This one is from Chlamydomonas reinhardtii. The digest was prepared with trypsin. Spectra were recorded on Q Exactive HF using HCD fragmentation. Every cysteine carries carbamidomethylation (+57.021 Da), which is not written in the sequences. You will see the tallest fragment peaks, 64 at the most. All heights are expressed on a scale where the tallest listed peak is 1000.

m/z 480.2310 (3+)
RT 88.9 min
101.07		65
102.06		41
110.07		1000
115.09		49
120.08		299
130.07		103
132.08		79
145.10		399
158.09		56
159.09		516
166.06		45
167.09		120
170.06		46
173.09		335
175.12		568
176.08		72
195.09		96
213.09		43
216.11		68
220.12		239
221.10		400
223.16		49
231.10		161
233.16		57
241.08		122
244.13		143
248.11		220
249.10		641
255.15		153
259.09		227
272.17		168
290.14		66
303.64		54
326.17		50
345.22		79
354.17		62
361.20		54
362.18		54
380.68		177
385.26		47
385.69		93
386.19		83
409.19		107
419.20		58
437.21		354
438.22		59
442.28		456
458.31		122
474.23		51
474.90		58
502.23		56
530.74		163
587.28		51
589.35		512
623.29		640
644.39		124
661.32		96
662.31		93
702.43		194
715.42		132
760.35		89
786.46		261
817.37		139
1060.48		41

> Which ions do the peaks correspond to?
175.12 (y1+ +R), 290.14 (y2+ +D), 437.21 (y3+ +F), 623.29 (y4+ +W), 760.35 (y5+ +H), 380.68 (y5++), 817.37 (y6+ +G), 409.19 (y6++), 502.23 (y7++ +W), 1060.48 (y8+ +G), 530.74 (y8++), 354.17 (y8+++), 587.28 (y9++ +L), 158.09 (y1-NH3+), 303.64 (y4-NH3++), 248.11 (b2-H2O+), 249.10 (b2-NH3+), 361.20 (b3-H2O+), 362.18 (b3-NH3+), 419.20 (b4-NH3+), 661.32 (b6-H2O+), 662.31 (b6-NH3+), 101.07 (a1+), 474.23 (prec-H2O+++), 167.09 (internal GH-CO), 195.09 (internal GH), 110.07 (imm H), 120.08 (imm F), 159.09 (imm W)

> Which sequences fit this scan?
QHLGWGHWFDR
P(correct): 0.99
Looks chimeric with: TAAAWLGLR (2+, m/z 479.78): 173.09 (b2+), 244.13 (b3+), 345.22 (y3+), 458.31 (y4+), 644.39 (y5+), 715.42 (y6+), 786.46 (y7+)